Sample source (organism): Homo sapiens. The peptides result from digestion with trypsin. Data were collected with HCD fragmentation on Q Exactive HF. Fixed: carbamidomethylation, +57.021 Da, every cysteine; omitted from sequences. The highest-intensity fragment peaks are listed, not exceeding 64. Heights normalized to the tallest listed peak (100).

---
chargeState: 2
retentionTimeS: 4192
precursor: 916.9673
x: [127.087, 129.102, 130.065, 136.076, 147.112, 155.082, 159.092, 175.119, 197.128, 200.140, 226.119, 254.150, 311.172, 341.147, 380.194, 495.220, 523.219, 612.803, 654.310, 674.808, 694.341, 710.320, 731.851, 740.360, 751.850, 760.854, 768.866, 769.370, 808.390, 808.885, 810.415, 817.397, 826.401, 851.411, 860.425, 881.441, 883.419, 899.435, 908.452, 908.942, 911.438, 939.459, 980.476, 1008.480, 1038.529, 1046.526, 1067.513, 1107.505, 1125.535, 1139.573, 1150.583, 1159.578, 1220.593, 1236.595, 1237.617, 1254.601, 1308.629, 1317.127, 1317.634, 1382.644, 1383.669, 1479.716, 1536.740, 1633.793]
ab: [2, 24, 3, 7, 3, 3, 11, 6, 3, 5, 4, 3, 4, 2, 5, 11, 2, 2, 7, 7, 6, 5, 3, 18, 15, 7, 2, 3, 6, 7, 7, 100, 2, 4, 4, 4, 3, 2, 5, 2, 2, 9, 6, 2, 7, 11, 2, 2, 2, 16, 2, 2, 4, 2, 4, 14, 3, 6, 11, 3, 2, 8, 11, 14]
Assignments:
- y5+, 654.310
- y6+, 810.415
- y7+, 939.459
- y8+, 1038.529
- y9+, 1139.573
- y10+, 1254.601
- y11+, 1382.644
- y12+, 1479.716
- y12++, 740.360
- y13+, 1536.740
- y13++, 768.866
- y14+, 1633.793
- y14++, 817.397
- y15++, 881.441
- b2+, 200.140
- b7+, 694.341
- b15++, 851.411
- y10-H2O+, 1236.595
- y12-NH3++, 731.851
- y14-H2O++, 808.390
- y14-NH3++, 808.885
- prec-NH3++, 908.452
- internal PG-CO, 127.087
- internal PG, 155.082
- internal PQ, 226.119
- internal PQD, 341.147
- internal PGPQ, 380.194
- internal PGPQD, 495.220
- internal PFYD, 523.219
- Imm-Y, 136.076
- y13++ M+1, 769.370
First choice: AKPGPQDTVERPFYDL (99%)
Precursor mass error: +5.2 ppm; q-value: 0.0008; Organism: Homo sapiens; Neutral mass: 1831.920 Da; Termini: one end was not made by the enzyme; Residues whose order the peaks leave open: P12-D15